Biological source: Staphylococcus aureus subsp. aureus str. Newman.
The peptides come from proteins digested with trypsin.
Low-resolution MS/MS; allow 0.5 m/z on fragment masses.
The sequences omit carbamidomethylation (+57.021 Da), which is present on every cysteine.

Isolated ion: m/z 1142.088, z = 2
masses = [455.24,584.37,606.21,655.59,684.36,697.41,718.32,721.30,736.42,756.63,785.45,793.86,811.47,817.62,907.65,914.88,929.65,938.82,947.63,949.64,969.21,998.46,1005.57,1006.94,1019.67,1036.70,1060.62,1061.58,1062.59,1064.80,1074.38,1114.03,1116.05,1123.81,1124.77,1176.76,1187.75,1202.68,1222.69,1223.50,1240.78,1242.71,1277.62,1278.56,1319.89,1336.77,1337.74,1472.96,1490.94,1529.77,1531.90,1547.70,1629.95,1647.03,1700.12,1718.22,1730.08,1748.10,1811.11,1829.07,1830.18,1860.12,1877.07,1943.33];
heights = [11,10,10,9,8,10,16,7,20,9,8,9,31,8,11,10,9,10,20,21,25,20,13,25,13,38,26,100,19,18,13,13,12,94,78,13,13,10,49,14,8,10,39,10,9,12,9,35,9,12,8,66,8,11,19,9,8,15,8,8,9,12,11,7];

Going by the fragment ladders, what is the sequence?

The precursor sits at m/z 1142.088 with charge 2+, so the neutral mass is 2282.161 Da.

y ladder, read from the C-terminal end, beginning with water plus a proton (19.018):
y(n) 455.24: +436.22 = a stretch that the mass alone does not identify
y(n) 584.37: +129.13 = E
y(n) 697.41: +113.04 = L/I
y(n) 811.47: +114.06 = N
y(n) 947.63: +136.16 = a stretch that the mass alone does not identify
y(n) 1061.58: +113.95 = N
y(n) 1176.76: +115.18 = D
y(n) 1277.62: +100.86 = T
y(n) 1490.94: +213.32 = a gap that could be G + R, or N + V
y(n) 1547.70: +56.76 = G
y(n) 1647.03: +99.33 = V
y(n) 1748.10: +101.07 = T
y(n) 1877.07: +128.97 = E
Spacing between the final y ion and MH+: 406.10 = a stretch that the mass alone does not identify

From a start of one proton (1.007), the b ions read from the N-terminal end:
b(n) 736.42: +735.41 = a stretch that the mass alone does not identify
b(n) 907.65: +171.23 = a gap that could be G + N
b(n) 1222.69: +315.04 = a gap that could be E + W
b(n) 1336.77: +114.08 = N
b(n) 1472.96: +136.19 = a stretch that the mass alone does not identify
b(n) 1700.12: +227.16 = a gap that could be A + R, or K/Q + V, or L/I + N
b(n) 1829.07: +128.95 = E
b(n) 1943.33: +114.26 = N
Difference between MH+ less water and the last b ion: 321.83 = a stretch that the mass alone does not identify

From b 907.65, y 1490.94 and the neutral mass: 114.41 = N
From b 907.65, y 1277.62 and the neutral mass: 98.91 = V

Reading, N- to C-terminus: [406.10]ETVGNVTDN[136.19]NLEN[321.83] (unresolved stretches are given as masses). Any L could be I.

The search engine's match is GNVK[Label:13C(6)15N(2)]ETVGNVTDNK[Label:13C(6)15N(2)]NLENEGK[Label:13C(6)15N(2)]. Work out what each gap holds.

406.10 Da is GNVK[Label:13C(6)15N(2)], whose residues add up to 406.242.
136.19 Da is K[Label:13C(6)15N(2)], whose residues add up to 136.109.
321.83 Da is EGK[Label:13C(6)15N(2)], whose residues add up to 322.173.
The peptide's calculated mass is 2282.156 Da.

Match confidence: 0.99
Ions assigned: 455.24 is y4; 584.37 is y5; 697.41 is y6; 718.32 is b7-H2O; 736.42 is b7; 811.47 is y7; 907.65 is b9; 929.65 is y8-H2O; 947.63 is y8; 1036.70 is b19^2; 1061.58 is y9; 1062.59 is y9 13C; 1176.76 is y10; 1222.69 is b12; 1223.50 is b12 13C; 1277.62 is y11; 1278.56 is y11 13C; 1336.77 is b13; 1337.74 is b13 13C; 1472.96 is b14; 1490.94 is y13; 1529.77 is y14-H2O; 1547.70 is y14; 1629.95 is y15-NH3; 1647.03 is y15; 1700.12 is b16; 1748.10 is y16; 1811.11 is b17-H2O; 1829.07 is b17; 1830.18 is b17 13C; 1877.07 is y17; 1943.33 is b18